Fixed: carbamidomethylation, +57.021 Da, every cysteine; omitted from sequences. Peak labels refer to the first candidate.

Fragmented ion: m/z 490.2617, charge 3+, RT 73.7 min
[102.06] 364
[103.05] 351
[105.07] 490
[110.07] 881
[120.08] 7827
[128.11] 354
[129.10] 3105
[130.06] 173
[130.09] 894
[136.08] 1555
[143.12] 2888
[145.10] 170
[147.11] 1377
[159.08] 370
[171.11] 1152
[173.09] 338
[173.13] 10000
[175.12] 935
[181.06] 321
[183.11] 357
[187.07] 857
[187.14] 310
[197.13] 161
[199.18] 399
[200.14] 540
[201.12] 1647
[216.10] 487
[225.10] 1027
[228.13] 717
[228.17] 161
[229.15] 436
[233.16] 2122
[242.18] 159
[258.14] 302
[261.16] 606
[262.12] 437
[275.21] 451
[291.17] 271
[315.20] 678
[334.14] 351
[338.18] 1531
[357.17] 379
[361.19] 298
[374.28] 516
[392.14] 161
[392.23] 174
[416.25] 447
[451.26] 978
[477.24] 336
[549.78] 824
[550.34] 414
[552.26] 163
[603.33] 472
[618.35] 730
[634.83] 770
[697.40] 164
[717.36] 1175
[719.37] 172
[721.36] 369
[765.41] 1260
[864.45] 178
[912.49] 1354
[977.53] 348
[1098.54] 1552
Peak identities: {"102.06": "immonium E", "120.08": "immonium F", "129.10": "y1-H2O", "130.09": "y1-NH3", "143.12": "int(LG-CO)", "147.11": "y1", "159.08": "int(GE-CO)", "171.11": "int(LG)", "173.13": "a2", "183.11": "b2-H2O", "187.07": "int(GE)", "201.12": "b2", "228.13": "int(GLG)", "228.17": "int(VK)", "258.14": "b3", "275.21": "y2", "334.14": "int(GEF)", "357.17": "int(GLGE)", "374.28": "y3", "392.14": "int(FED)", "549.78": "y9^2+", "634.83": "y11^2+", "765.41": "y6", "912.49": "y7", "1098.54": "y9"}
What it could be:
1. SLGLGEFFEDVKK - confident
PTMs: none; Molecular formula: C68H105N15O21; Precursor error: +1.6 ppm; Intensity explained: 65%; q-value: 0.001; Species: Nasonia vitripennis; Observed mass: 1467.763 Da; Order not fixed by the main ion series: S1-L2, G5-E6, F8-D10

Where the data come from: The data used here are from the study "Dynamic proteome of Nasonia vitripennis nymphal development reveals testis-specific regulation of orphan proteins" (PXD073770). The analysed material came from Nasonia vitripennis. Digestion enzyme: trypsin. For these measurements the instrument was Q Exactive HF.